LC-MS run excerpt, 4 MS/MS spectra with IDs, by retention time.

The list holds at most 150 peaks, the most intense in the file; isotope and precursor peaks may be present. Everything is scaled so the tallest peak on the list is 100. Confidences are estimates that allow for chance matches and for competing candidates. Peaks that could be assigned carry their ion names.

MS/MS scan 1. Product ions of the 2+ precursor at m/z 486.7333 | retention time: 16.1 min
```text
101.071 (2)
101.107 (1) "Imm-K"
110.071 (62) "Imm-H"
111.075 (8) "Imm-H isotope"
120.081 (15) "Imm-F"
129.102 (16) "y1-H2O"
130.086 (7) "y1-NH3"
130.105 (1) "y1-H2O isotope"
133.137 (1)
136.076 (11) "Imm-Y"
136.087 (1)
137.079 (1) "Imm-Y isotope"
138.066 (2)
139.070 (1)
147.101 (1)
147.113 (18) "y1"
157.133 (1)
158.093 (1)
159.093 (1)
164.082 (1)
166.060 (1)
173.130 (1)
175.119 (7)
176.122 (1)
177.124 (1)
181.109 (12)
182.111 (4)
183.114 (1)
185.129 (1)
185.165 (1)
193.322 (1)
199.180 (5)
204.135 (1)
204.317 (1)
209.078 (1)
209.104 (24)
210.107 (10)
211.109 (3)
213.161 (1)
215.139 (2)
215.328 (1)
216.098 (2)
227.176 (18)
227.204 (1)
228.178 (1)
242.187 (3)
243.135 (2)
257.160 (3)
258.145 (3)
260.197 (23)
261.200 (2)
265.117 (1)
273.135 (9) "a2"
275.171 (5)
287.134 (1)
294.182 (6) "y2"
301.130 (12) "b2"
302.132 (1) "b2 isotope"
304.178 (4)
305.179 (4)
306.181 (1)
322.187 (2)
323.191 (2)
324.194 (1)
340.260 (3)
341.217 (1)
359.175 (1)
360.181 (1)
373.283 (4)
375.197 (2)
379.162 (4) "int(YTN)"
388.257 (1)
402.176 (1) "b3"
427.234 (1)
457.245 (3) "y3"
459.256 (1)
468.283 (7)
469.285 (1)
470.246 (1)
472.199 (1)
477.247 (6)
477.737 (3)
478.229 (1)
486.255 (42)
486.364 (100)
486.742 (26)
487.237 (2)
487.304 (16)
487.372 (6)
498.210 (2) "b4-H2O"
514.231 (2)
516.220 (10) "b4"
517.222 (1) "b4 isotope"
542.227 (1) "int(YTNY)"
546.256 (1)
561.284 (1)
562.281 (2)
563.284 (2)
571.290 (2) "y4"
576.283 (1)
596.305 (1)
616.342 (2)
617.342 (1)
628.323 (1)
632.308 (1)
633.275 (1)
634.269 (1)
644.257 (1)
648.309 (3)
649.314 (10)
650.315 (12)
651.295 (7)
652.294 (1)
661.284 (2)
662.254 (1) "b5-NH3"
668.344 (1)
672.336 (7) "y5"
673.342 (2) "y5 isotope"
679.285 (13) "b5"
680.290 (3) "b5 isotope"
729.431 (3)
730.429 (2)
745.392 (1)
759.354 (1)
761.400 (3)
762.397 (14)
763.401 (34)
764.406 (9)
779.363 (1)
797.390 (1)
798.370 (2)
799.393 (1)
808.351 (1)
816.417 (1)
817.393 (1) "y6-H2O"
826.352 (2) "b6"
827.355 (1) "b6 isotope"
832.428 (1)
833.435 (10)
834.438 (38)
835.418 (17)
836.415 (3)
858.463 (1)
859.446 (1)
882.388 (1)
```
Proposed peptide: HYTNYFK
Confidence: 99%
Bonds covered: 5 of 6 | Protein: tRNA-dihydrouridine synthase (Celly_1293, F0RGU2)
Another precursor seems to contribute: HAISWAER/2 at m/z 485.25, with y1 175.119, b2 209.104, b3 322.187, y3 375.197, y5 648.309, y7 832.428

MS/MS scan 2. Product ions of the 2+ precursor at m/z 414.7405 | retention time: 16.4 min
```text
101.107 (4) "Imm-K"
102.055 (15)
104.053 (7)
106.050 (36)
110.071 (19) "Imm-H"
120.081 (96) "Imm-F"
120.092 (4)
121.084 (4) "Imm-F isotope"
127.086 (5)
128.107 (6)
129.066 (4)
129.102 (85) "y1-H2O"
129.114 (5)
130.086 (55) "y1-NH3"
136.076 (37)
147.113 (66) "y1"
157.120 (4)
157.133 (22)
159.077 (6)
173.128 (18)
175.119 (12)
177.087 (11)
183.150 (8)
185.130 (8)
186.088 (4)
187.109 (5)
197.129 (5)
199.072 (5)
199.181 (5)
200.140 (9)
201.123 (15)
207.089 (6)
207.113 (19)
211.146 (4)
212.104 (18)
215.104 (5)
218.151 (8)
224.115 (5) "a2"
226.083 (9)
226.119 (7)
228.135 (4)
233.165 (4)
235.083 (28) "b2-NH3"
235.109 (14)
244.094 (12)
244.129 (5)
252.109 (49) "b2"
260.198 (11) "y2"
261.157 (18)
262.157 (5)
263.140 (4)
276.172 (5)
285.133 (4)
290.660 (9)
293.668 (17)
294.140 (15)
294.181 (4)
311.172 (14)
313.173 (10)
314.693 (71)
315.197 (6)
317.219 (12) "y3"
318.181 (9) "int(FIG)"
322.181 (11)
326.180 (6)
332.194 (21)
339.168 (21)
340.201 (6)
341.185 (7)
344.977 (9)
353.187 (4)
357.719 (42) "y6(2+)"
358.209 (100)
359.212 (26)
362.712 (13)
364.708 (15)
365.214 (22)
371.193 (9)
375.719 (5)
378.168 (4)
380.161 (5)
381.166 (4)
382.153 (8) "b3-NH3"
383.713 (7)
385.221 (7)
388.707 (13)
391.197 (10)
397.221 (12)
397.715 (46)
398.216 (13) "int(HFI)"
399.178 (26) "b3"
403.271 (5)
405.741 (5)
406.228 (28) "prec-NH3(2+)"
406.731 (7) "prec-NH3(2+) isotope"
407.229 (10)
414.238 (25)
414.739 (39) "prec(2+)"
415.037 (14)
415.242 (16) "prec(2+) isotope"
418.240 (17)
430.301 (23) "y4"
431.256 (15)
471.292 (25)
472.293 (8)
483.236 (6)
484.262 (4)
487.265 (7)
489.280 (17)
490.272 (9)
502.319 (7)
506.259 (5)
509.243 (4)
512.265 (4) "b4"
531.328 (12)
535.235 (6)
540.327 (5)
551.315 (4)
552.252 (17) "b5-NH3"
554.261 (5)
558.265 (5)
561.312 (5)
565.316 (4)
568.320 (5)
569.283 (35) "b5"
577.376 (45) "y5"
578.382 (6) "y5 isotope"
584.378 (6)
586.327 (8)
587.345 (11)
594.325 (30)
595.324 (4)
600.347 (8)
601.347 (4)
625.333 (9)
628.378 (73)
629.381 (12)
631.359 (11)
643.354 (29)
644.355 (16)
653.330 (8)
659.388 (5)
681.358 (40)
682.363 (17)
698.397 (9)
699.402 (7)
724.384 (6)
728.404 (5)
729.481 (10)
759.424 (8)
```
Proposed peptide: NHFIGIK
Confidence: 99%
Bonds covered: 6 of 6 | Protein: Peptidase S13 D-Ala-D-Ala carboxypeptidase C (Celly_2506, F0RI42)
Another precursor seems to contribute: ENLLPNK/2 at m/z 414.24, with b2 244.094, y2 261.157, y3 358.209, y4 471.292, y5 584.378, b6 681.358

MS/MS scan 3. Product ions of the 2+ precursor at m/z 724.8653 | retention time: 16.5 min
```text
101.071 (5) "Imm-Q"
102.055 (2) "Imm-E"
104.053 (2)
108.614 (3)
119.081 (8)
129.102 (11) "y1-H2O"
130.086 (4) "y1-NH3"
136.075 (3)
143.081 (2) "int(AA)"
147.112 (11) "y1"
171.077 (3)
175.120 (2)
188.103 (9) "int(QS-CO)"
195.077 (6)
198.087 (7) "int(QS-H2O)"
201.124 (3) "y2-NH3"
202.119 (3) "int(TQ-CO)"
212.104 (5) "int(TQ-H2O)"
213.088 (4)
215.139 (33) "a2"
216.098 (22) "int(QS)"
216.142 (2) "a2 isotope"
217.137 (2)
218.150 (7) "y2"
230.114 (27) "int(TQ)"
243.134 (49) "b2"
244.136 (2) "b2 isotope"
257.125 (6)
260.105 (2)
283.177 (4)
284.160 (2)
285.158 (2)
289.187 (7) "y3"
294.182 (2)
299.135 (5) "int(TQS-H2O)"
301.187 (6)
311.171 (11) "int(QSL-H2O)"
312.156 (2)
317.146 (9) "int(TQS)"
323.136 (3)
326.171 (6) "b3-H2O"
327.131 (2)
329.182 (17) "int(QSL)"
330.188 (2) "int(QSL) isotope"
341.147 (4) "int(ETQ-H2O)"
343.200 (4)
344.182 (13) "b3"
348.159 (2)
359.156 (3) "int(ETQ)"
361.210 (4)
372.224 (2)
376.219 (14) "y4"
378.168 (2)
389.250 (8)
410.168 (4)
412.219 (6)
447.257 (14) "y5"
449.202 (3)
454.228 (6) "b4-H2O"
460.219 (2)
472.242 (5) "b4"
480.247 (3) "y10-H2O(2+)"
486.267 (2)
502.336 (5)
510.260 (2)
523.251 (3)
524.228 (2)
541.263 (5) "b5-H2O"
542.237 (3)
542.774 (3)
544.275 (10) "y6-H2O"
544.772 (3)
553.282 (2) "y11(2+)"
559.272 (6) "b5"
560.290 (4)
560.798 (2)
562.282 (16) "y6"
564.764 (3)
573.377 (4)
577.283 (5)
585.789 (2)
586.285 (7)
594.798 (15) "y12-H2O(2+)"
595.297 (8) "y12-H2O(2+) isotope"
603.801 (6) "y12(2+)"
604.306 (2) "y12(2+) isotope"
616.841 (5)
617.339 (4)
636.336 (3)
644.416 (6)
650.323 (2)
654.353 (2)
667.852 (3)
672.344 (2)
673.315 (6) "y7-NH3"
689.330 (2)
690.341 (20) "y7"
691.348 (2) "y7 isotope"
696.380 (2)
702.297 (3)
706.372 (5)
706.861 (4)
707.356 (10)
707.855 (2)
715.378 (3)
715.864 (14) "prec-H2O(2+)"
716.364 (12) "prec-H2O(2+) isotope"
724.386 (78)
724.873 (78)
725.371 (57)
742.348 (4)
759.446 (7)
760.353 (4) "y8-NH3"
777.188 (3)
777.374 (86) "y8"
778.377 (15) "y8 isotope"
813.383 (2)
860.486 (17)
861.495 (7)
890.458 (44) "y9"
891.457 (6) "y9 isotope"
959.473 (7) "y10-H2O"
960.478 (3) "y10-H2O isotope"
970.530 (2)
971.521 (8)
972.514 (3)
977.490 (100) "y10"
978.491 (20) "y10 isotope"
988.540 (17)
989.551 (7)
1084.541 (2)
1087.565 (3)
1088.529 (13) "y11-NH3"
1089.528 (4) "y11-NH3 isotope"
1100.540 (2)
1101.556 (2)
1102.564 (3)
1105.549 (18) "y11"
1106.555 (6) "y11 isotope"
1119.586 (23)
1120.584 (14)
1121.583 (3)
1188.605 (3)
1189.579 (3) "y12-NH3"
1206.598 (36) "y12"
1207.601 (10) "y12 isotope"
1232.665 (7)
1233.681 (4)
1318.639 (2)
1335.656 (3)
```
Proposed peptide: LETQSLSQDASAAK
Confidence: 99%
Bonds covered: 12 of 13 | Protein: Efflux transporter, RND family, MFP subunit (Celly_2349, F0RGW4)

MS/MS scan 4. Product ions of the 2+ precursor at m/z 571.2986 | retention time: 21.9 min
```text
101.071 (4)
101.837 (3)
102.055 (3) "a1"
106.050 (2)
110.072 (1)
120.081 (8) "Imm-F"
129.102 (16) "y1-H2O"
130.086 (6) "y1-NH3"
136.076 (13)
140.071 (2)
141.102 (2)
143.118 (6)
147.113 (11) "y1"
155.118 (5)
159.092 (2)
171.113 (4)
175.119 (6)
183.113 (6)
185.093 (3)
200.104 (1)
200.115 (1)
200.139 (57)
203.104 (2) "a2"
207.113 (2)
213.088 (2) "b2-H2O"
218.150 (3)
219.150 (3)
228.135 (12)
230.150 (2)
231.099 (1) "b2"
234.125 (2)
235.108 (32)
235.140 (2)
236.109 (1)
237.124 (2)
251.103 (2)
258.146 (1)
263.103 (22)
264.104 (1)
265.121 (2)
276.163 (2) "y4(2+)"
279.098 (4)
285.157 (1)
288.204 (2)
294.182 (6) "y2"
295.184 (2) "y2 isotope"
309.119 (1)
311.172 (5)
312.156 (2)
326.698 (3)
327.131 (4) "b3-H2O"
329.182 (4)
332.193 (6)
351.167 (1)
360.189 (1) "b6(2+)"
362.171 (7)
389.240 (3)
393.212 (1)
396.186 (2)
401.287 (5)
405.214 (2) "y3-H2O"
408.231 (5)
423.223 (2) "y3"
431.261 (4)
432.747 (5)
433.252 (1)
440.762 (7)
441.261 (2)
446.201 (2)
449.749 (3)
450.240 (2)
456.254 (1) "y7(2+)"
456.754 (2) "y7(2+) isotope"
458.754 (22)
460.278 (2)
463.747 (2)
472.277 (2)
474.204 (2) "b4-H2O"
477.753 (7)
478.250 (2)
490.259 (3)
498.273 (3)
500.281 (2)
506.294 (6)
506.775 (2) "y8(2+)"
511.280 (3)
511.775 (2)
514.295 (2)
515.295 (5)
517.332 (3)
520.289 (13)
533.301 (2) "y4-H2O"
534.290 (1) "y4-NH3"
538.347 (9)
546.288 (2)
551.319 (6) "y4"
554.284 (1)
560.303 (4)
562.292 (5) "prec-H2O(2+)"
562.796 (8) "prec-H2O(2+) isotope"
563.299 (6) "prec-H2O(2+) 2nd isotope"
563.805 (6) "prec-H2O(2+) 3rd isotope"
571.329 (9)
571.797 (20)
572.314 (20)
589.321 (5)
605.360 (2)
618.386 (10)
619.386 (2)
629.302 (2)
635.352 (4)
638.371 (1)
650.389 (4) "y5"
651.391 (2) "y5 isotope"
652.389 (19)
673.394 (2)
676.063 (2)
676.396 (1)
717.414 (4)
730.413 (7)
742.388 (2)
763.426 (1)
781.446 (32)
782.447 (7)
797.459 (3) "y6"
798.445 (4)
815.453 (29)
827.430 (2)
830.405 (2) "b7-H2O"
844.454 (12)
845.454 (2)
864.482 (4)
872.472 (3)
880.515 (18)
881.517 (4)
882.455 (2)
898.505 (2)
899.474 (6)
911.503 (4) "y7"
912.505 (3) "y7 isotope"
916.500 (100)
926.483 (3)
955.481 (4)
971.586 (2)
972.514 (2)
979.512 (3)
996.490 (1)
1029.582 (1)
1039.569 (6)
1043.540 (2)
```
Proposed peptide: ETNFVKEFK
Confidence: 90%
Bonds covered: 8 of 8 | Protein: PpiC-type peptidyl-prolyl cis-trans isomerase (Celly_0468, F0R9I1)

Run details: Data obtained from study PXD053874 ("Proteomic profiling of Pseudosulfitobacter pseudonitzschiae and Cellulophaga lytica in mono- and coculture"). Organisms in this study: Cellulophaga lytica and Pseudosulfitobacter pseudonitzschiae. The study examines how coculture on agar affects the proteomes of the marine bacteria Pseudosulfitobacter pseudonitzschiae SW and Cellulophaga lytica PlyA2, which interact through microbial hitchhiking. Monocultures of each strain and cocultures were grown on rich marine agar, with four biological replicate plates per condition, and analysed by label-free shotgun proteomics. The digesting enzyme was trypsin. For these measurements the instrument was Orbitrap Exploris 480 and fragmentation was done by HCD.